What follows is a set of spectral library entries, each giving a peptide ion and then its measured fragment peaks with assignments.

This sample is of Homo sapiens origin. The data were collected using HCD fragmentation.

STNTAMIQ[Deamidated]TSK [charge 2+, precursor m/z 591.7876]
101.072,71
110.072,98
116.071,462
120.081,999
127.087,107
129.066,84
129.102,375 y1-H2O
130.086,169 y1-NH3
136.076,265
143.082,458
147.113,341 y1
155.082,99
161.092,628 a2
171.077,321 b2-H2O
175.119,122
181.097,71
187.108,84
188.103,163 internal TN-CO
189.087,470 b2
191.118,110
192.737,135
198.088,115 internal TN-H2O
216.098,373 internal TN
219.113,91
230.077,79
234.145,176 y2
243.134,67 internal IQ[Deamidated]
244.166,66
258.145,93
276.135,388
276.155,89
285.119,131 b3-H2O
287.135,81 internal NTA
298.176,93
303.131,68 b3
335.193,325 y3
343.210,105
386.167,114 b4-H2O
389.241,74
404.178,100 b4
418.175,82 internal NTAM
424.699,110
446.225,116 y4-H2O
457.204,111 b5-H2O
458.236,146
464.236,340 y4
488.743,200 y9-H2O++
489.238,154 y9-NH3++
507.701,75
573.265,97
577.320,377 y5
582.783,95 precursor-H2O++
630.285,823
701.322,710
708.361,738 y6
779.398,783 y7
834.423,130
848.391,80
880.445,450 y8
888.479,155
976.478,140 y9-H2O
977.468,196 y9-NH3
994.490,507 y9
1027.470,94
Assignment confidence: confident, 99%

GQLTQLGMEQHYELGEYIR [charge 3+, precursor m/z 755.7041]
101.071,110 Q immonium
102.055,60 E immonium
110.071,156 H immonium
120.081,257
129.066,141
129.102,85
136.076,314 Y immonium
141.066,80
143.118,55 internal LG-CO
147.113,49
152.034,78
158.092,57 a2
159.092,55
169.060,325 b2-NH3
171.112,49 internal LG
175.119,232 y1
185.128,65
185.165,63
186.087,999 b2
187.144,59 internal LT-CO
197.128,82 internal LT-H2O
201.123,72
212.103,159 internal TQ-H2O
215.139,124 internal LT
229.118,54
230.113,143 internal TQ
242.149,56 internal QL
254.150,63
278.113,149
288.204,48 y2
299.171,179 b3
325.186,79 internal QLT-H2O
337.186,44
343.197,61 internal QLT
382.210,48 b4-H2O
400.223,68 b4
411.248,47
451.268,92 y3
590.292,87 y9++
605.329,46
637.331,167 y5
645.319,59 y10-H2O++
645.813,46 y10-NH3++
654.323,46 y10++
672.837,148
676.366,71
709.836,46 y11-H2O++
750.420,133 y6
784.366,55 y12++
786.427,54
812.874,340 y13++
869.416,247 y14++
879.460,145 y7
924.440,49 y15-H2O++
924.934,220 y15-NH3++
933.471,76
933.948,59
983.967,204 y16++
1010.424,68
1032.520,47
1035.498,58
1040.512,119 y17++
1042.518,194 y8
1179.577,119 y9
Assignment confidence: confident, 99%

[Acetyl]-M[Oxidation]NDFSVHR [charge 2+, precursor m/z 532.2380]
110.072,248 H immonium
115.087,31
119.049,27
120.081,192 F immonium
126.055,38
129.103,405
130.087,28
133.061,49
136.076,278
147.113,42
148.043,43
158.093,66 y1-NH3
159.113,49
162.059,146 a1
162.393,29
169.134,39
175.120,841 y1
185.129,61
187.145,39
190.054,999 b1
195.114,27
197.130,121
201.124,31
202.086,130
212.066,28
213.089,34
215.140,49
221.086,133
225.044,36
226.084,51
230.079,61 internal ND
232.141,139
240.135,34
244.094,215
244.434,28
249.124,36
252.147,71
257.003,29
265.120,57
286.177,43
288.205,194
294.169,56 y2-H2O
295.152,41 y2-NH3
310.213,133
312.180,330 y2
332.121,27
335.099,31
343.163,62
353.220,28
355.127,53 b3-CH4SO
360.120,37
377.146,43 internal NDF
411.247,219 y3
419.127,143 b3
498.281,496 y4
597.066,39
628.326,51 y5-NH3
645.351,719 y5
720.365,140
760.380,194 y6
770.385,40
826.773,35
857.401,144 y7-NH3
874.421,504 y7
Assignment confidence: confident, 99%

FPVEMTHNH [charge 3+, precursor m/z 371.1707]
101.071,24
102.055,32 E immonium
103.055,73
104.053,15 M immonium
110.072,179 H immonium
112.087,17
120.081,999 F immonium
129.102,56
130.065,23
130.086,57
136.076,18
141.066,29
143.118,49
147.113,73
156.077,97 y1
157.134,41
159.076,30
169.133,255 internal PV-CO
171.113,18
173.128,47
175.119,83
185.128,48
197.128,89 internal PV
199.181,33
201.123,96 internal VE-CO
204.093,16 y3++
217.134,27 a2
219.149,16
229.118,66 internal VE
235.083,16
239.113,23 internal TH
245.128,18 b2
252.109,59 y2-H2O
253.093,36 y2-NH3
254.617,18 y4++
270.119,101 y2
285.010,19
303.177,62
320.166,29
322.148,89 y8+++
322.186,36
326.171,56 internal PVE
353.156,22 internal THN
355.070,25
374.215,64
375.653,61 y6-H2O++
390.151,21 y3-NH3
407.179,47 y3
434.192,32 y7++
437.214,46
457.210,16 internal PVEM
472.289,19
482.719,17 y8++
485.247,25
502.274,24
508.226,60 y4
613.241,26
639.268,79 y5
652.371,25
712.310,19
750.298,37 y6-H2O
751.289,27 y6-NH3
768.309,112 y6
867.376,42 y7
Assignment confidence: confident, 99%

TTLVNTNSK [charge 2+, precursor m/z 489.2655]
110.072,111
112.076,77
129.066,52
129.102,535 y1-H2O
130.086,673 y1-NH3
136.076,122
143.118,56
147.113,999 y1
157.097,195
159.076,117
166.061,100
175.108,478 a2
175.119,85
185.092,274 b2-H2O
185.165,139
187.144,206
193.223,64
200.139,100
201.124,290
203.103,378 b2
204.135,88
215.139,125
216.098,53
217.137,69
218.150,578
226.155,79
227.140,56
229.118,626
234.124,52
234.145,75 y2
242.187,65
244.166,230
245.132,125
246.181,137
251.150,82
254.150,56
260.197,494
261.201,536
272.160,424
298.176,239 b3-H2O
316.186,61 b3
331.234,202
342.203,47
343.199,190
348.188,111 y3
374.284,179
432.733,72
449.236,153 y4
458.250,104
459.254,135
463.289,67
471.255,437
471.298,78
472.286,138
527.283,167
546.251,71 y5-NH3
563.279,508 y5
578.316,63
649.353,59
662.347,584 y6
727.400,77
758.406,54 y7-NH3
775.432,624 y7
876.479,69 y8
Assignment confidence: confident, 99%